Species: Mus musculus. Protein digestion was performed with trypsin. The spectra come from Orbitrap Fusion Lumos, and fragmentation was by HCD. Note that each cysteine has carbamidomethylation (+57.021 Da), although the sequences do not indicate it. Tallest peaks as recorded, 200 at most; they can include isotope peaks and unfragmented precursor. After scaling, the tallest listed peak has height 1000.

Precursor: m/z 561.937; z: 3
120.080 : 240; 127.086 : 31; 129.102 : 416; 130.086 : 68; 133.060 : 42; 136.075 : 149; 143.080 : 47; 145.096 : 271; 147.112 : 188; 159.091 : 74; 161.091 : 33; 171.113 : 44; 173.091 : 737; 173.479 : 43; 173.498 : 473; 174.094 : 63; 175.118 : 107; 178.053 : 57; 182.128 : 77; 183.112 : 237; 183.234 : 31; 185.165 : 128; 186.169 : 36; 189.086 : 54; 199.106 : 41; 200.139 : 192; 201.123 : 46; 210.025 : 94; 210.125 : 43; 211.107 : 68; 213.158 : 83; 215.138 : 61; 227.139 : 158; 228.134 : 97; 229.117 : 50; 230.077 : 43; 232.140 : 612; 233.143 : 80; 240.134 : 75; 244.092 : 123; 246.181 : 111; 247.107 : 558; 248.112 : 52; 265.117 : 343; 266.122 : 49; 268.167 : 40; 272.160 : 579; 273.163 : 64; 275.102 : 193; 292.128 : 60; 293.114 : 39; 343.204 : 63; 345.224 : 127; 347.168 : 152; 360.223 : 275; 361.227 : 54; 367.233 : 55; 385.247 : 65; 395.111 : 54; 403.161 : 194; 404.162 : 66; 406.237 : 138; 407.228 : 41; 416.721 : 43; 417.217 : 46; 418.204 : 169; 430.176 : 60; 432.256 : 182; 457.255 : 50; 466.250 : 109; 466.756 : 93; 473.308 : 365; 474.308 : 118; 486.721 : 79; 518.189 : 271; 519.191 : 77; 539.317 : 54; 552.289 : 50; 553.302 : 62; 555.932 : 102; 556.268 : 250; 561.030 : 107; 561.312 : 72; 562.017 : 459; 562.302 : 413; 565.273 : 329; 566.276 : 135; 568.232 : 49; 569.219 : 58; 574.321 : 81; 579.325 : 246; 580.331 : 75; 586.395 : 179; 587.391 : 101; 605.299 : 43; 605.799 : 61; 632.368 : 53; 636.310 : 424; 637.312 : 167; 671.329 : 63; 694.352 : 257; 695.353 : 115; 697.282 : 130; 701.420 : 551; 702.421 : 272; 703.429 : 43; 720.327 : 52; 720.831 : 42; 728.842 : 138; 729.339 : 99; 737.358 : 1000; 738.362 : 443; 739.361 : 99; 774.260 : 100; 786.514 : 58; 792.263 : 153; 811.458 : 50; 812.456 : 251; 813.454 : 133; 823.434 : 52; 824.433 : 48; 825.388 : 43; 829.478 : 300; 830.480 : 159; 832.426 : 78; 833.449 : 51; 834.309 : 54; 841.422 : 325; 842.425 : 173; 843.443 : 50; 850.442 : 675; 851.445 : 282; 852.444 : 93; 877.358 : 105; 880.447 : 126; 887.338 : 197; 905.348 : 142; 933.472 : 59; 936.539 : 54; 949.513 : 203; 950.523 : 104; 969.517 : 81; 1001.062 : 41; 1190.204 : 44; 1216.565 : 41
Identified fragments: 175.118 [y_1], 345.224 [y_3], 432.256 [y_4], 579.325 [y_5], 694.352 [y_6], 841.422 [y_7], 969.517 [y_8], 671.329 [y_11++], 728.842 [y_12++], 228.134 [b_2], 605.299 [y_10-H2O++], 720.327 [y_12-NH3++], 210.125 [b_2-H2O], 211.107 [b_2-NH3], 568.232 [b_5-H2O], 569.219 [b_5-NH3], 697.282 [b_6-H2O], 486.721 [b_8-H2O++], 200.139 [a_2], 555.932 [prec-H2O+++], 556.268 [prec-NH3+++], 120.080 [imm. F], 580.331 [y_5 13C], 605.799 [y_10-H2O++ 13C], 695.353 [y_6 13C], 720.831 [y_12-NH3++ 13C], 729.339 [y_12++ 13C], 842.425 [y_7 13C]
Best candidate: QVDNEEKFDFSGLR
Est. probability: 99%
Modifications: none
Elemental formula: C73H110N20O26
Monoisotopic mass: 1682.7900 Da
Explained intensity: 16%
Bond coverage: 9 of 13
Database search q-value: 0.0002
From protein: Nck-associated protein 1-like (Nckap1l, Q8K1X4)
Species: Mus musculus
Stretches of unproven order: Q1-V2, N4-E6, G12-L13
Further peaks fit a co-eluting peptide: EYQDLLNVK, 2+, precursor 561.30. Ions: 147.112 [y_1], 246.181 [y_2], 293.114 [b_2], 360.223 [y_3], 473.308 [y_4], 586.395 [y_5], 701.420 [y_6], 829.478 [y_7]